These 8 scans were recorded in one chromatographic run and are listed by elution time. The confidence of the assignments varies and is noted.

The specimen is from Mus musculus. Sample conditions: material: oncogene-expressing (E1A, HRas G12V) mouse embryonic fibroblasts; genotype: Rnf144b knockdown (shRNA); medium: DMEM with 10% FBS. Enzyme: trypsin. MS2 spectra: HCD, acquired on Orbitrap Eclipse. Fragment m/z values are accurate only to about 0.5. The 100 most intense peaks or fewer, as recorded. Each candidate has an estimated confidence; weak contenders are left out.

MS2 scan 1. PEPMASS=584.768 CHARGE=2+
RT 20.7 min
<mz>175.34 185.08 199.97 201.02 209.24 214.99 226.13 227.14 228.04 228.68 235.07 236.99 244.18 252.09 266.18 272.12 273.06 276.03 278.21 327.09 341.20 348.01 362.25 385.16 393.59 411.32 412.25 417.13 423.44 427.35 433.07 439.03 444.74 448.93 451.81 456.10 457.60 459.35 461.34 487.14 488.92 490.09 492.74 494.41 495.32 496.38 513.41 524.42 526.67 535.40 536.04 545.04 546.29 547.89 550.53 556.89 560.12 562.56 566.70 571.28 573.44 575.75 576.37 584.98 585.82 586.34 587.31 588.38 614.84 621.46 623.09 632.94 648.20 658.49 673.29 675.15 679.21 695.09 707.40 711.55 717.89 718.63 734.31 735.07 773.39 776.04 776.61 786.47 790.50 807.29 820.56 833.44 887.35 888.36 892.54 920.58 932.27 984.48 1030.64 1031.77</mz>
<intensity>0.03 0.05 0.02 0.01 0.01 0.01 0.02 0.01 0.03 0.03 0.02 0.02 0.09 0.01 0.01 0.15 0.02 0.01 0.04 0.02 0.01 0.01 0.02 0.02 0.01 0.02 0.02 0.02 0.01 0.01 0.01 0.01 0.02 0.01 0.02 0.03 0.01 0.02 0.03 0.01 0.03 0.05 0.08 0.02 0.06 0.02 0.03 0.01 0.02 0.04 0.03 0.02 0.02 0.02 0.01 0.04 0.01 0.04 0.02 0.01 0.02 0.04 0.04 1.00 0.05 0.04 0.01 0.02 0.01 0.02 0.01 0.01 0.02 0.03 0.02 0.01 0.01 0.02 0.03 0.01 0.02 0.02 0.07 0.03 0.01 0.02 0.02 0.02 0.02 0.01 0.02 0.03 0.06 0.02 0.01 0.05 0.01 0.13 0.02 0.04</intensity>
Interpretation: SPPPN[+0.9840]ADPNMK
ID confidence: more likely than not, 75%
Alternative assignments: SPPPNADPN[+0.9840]MK - less likely, 20%
Observed mass: 1167.521 Da
Fragment annotation (best match):
185.08: b2
278.21: y2
492.74: y9^2+
575.75: precursor-H2O^2+
675.15: y6
790.50: y7
887.35: y8
888.36: y8 M+1
984.48: y9

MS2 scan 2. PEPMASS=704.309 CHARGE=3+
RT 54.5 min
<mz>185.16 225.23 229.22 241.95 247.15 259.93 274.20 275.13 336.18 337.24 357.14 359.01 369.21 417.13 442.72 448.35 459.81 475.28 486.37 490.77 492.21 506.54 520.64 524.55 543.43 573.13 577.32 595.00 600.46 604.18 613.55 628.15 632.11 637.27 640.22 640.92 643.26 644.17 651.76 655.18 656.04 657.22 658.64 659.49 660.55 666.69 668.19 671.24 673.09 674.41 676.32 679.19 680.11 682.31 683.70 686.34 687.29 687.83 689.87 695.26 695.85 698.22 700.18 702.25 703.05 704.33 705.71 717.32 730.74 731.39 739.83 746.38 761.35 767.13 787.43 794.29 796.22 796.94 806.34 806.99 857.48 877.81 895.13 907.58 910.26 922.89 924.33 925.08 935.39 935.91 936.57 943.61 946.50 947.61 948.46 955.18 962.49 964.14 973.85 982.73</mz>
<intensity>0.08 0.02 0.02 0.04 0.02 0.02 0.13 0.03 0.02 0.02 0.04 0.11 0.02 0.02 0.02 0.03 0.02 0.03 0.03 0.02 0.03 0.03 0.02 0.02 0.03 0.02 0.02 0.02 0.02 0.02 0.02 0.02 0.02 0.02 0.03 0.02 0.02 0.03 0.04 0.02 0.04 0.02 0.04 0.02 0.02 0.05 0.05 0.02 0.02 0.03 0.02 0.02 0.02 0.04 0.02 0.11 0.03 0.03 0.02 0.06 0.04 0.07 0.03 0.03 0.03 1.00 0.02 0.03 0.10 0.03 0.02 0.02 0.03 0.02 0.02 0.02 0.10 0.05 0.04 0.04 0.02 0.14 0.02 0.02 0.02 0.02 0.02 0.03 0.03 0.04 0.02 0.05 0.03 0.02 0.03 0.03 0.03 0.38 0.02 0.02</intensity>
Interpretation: ALGDYMGASC[+57.0215]HAC[+57.0215]IGGTN[+0.9840]VR
ID confidence: highly likely, 95%
Intensity explained: 26%
Bond coverage: 11 of 19
Observed mass: 2109.905 Da
Fragment annotation:
185.16: b2
274.20: y2
357.14: b4
543.43: y10^2+
666.69: y12^2+
702.25: y13^2+
717.32: y7
730.74: y14^2+
796.22: y15^2+
877.81: y16^2+
935.39: y17^2+
948.46: y9
964.14: y18^2+

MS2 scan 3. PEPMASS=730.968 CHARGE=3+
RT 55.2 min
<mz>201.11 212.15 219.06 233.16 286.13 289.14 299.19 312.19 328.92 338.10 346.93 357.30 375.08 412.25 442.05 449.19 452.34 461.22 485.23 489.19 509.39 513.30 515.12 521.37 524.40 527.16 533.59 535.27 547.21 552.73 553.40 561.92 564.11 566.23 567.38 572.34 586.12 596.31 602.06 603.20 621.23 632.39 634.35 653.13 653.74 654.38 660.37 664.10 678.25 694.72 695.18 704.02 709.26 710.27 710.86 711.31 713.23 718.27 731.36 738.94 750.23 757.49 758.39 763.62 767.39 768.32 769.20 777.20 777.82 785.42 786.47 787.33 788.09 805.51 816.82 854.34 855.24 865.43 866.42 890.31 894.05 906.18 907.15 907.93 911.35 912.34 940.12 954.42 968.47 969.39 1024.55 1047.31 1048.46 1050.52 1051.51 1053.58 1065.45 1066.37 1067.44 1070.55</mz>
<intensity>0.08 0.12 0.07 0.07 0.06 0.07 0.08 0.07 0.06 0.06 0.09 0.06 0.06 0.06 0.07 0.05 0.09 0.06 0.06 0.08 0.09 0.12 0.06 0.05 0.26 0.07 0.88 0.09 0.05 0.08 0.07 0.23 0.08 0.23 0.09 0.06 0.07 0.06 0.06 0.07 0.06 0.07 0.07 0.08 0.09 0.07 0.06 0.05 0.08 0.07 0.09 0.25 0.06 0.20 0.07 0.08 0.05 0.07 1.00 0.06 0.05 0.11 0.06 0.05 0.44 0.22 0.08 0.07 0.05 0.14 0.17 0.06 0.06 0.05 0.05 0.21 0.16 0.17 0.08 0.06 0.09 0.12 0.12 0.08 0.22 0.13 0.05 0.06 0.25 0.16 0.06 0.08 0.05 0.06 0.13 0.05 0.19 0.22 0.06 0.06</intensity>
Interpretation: N[+0.9840]MGGPYGGGNYGPGGSGGSGGYGGR
ID confidence: more likely than not, 80%
Alternative assignments: NMGGPYGGGN[+0.9840]YGPGGSGGSGGYGGR - less likely, 5%
Observed mass: 2189.882 Da
Fragment annotation (best match):
219.06: a2
286.13: b3-H2O
289.14: y3
452.34: y4
533.59: y13^2+
561.92: y14^2+
566.23: y6
567.38: y6 M+1
621.23: b6
653.13: y7
678.25: b7
710.27: y8
757.49: y18^2+
767.39: y9
768.32: y9 M+1
854.34: y10
911.35: y11
912.34: y11 M+1
968.47: y12
969.39: y12 M+1
1065.45: y13

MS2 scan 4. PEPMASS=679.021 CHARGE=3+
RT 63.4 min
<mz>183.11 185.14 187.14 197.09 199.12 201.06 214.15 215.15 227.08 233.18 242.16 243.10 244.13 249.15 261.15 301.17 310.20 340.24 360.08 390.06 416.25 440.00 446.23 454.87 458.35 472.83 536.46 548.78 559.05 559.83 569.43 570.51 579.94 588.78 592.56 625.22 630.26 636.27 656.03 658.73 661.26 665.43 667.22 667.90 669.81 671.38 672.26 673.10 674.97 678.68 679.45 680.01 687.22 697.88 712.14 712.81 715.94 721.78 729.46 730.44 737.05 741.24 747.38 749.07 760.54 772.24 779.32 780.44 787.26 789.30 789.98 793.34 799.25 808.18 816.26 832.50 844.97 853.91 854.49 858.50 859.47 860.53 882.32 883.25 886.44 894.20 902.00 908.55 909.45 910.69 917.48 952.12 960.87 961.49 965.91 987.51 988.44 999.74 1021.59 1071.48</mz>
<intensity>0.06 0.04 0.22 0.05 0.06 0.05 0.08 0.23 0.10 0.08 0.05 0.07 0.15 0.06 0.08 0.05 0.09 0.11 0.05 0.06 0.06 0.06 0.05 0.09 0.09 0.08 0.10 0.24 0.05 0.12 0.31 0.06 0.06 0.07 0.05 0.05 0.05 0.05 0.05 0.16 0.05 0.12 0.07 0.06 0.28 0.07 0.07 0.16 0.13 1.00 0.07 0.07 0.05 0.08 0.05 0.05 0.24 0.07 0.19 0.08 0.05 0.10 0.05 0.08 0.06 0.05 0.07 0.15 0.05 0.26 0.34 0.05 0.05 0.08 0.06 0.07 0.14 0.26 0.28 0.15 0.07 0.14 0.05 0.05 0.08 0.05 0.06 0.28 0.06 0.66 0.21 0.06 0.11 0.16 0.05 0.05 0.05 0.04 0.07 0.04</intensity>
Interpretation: LTIEFTEEYPNKPPTVR at M+1
ID confidence: highly likely, 85%
Intensity explained: 30%
Bond coverage: 9 of 16
Observed mass: 2034.041 Da (M+1 peak)
Fragment annotation:
187.14: a2
197.09: b2-H2O
215.15: b2
310.20: b3-H2O
454.87: y8^2+
536.46: y9^2+
569.43: y5
570.51: y5 M+1
665.43: y11^2+
669.81: b11^2+
715.94: y12^2+
789.30: y13^2+
853.91: y14^2+
908.55: y8
909.45: y8 M+1
910.69: y15^2+
1071.48: y9

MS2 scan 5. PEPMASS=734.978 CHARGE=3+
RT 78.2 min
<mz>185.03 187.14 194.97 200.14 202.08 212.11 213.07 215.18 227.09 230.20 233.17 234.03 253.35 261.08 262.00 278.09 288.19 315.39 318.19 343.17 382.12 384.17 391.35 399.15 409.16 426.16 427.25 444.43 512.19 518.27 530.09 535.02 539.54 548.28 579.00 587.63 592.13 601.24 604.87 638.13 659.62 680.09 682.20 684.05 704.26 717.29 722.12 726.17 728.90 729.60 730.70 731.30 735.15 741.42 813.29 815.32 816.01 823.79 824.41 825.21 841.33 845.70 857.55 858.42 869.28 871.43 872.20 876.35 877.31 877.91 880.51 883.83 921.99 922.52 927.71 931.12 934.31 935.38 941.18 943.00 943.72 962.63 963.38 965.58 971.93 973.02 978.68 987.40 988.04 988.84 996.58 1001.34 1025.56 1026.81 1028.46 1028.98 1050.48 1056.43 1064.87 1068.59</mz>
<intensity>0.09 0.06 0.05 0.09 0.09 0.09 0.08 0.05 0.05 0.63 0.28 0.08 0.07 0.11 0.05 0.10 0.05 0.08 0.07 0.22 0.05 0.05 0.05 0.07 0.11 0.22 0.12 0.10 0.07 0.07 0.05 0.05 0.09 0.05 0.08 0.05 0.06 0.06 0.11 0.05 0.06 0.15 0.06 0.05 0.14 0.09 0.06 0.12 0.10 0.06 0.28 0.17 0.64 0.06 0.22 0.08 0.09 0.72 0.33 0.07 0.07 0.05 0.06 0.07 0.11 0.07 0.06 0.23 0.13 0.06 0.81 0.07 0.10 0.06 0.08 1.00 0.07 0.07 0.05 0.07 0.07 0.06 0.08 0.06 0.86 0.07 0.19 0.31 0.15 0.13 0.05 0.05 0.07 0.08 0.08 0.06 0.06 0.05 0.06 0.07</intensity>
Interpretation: DNLTLWTSDMQGDGEEQNK, carrying a sodium ion in place of a proton (+21.982 Da) at an undetermined site
ID confidence: highly likely, 90%
Observed mass: 2201.912 Da
Fragment annotation:
202.08: a2
212.11: b2-H2O
230.20: b2
261.08: y2
343.17: b3
426.16: b4-H2O
518.27: y4
680.09: y12^2+
704.26: y6
730.70: y13^2+
823.79: y14^2+
841.33: y7
880.51: y15^2+
921.99: y16-H2O^2+
931.12: y16^2+
971.93: b17^2+
987.40: y17^2+

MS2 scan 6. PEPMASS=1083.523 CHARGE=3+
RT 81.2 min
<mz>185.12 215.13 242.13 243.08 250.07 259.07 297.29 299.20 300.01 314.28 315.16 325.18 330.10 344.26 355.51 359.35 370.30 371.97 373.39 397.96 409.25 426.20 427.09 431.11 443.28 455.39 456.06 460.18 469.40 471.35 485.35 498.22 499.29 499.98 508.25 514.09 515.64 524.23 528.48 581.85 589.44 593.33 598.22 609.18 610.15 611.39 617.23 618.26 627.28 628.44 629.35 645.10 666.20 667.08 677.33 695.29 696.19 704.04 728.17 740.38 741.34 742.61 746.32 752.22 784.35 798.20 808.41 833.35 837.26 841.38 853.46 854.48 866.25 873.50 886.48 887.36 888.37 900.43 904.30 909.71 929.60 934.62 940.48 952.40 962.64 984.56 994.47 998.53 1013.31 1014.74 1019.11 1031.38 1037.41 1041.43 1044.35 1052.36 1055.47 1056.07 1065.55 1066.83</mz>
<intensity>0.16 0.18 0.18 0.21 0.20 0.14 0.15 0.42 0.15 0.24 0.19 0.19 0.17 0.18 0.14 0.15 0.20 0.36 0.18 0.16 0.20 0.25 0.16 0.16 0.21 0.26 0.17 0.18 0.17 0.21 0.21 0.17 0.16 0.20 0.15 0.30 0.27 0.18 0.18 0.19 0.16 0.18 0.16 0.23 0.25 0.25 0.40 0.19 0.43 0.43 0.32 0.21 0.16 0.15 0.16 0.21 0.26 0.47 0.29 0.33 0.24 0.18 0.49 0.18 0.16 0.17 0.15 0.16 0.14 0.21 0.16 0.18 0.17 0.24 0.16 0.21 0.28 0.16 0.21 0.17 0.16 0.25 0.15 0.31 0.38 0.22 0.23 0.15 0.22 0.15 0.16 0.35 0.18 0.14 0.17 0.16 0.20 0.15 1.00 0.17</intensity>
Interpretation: unassigned
Observed mass: 3247.547 Da

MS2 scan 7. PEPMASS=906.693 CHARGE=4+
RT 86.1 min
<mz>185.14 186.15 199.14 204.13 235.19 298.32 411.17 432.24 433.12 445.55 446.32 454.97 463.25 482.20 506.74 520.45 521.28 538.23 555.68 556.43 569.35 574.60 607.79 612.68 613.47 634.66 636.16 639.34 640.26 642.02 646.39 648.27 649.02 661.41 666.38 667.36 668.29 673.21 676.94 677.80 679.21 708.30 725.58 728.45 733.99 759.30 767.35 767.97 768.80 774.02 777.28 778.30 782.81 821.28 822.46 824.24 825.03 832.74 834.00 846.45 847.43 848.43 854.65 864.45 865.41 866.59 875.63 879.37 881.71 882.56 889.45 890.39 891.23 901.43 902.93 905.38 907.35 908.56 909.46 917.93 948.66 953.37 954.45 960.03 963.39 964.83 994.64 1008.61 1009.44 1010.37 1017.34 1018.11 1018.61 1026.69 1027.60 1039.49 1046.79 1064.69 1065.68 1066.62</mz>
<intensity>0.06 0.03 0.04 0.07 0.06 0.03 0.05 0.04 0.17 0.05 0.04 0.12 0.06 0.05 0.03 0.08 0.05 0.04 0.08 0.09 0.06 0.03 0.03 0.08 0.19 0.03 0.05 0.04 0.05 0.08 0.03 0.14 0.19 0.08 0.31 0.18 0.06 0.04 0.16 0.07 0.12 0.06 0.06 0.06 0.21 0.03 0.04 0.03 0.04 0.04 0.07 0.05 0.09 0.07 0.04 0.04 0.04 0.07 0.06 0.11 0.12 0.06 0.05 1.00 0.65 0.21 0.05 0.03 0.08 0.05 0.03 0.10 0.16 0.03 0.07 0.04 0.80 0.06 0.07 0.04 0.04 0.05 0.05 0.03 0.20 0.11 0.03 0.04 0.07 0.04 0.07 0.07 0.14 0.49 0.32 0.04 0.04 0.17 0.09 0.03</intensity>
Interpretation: HDREGLLSMANAGPNTN[+0.9840]GSQFFITTVPTPHLDGK
ID confidence: more likely than not, 75%
Alternative assignments: HDREGLLSMANAGPN[+0.9840]TNGSQFFITTVPTPHLDGK - less likely, 15%; HDREGLLSMAN[+0.9840]AGPNTNGSQFFITTVPTPHLDGK - less likely, 5%
Observed mass: 3622.743 Da
Fragment annotation (best match):
204.13: y2
432.24: y4
454.97: b8^2+
520.45: b9^2+
538.23: b4
555.68: b10^2+
569.35: y5
642.02: b19^3+
666.38: y6
676.94: b13^2+
708.30: b6
733.99: b21^3+
767.35: y7
782.81: b22^3+ or b15^2+
821.28: b7
822.46: b7 M+1
846.45: y8-H2O
847.43: y8-NH3
848.43: y8-NH3 M+1
864.45: y8
865.41: y8 M+1
890.39: b17^2+ or b8-H2O
963.39: y9
1026.69: b20^2+
1039.49: b9
1064.69: y10
1065.68: y10 M+1

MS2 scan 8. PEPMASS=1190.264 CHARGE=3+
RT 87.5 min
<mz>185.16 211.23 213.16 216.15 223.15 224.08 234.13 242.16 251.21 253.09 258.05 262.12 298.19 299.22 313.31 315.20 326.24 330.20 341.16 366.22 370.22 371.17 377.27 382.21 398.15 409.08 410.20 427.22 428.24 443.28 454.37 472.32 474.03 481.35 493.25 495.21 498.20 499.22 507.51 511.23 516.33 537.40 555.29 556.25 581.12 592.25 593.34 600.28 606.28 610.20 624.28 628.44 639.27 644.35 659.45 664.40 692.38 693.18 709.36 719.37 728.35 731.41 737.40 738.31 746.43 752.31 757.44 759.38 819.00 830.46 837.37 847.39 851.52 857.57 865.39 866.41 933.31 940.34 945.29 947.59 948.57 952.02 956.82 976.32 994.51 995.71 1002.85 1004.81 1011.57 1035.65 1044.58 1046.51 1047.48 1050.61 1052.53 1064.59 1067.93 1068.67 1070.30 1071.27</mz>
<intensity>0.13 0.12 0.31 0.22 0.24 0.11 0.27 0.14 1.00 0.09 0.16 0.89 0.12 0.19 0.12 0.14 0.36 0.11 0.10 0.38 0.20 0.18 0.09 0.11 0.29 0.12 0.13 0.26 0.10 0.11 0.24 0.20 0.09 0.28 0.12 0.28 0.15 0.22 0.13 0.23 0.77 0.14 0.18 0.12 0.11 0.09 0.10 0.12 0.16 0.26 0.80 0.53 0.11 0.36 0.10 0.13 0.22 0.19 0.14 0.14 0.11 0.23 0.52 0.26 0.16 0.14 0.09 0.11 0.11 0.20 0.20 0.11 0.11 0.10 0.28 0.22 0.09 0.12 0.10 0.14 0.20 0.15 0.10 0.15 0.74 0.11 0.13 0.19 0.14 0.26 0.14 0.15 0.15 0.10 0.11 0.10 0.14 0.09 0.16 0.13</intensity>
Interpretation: LHDEEIQELQAQIQEQHVQIDVDVSKPDLTA
ID confidence: almost certain, 99%
Intensity explained: 36%
Bond coverage: 16 of 30
Observed mass: 3567.770 Da
Specificity: one end was not made by the enzyme
Fragment annotation:
223.15: a2
251.21: b2
366.22: b3
495.21: b4
516.33: y5
606.28: b5-H2O
624.28: b5
644.35: y6
719.37: b6-H2O
731.41: y7
737.40: b6
738.31: b6 M+1
819.00: y15^2+
830.46: y8
847.39: b7-H2O
865.39: b7
947.59: y17^2+
994.51: b8
995.71: b8 M+1
1011.57: y18^2+
1035.65: b17^2+
1044.58: y10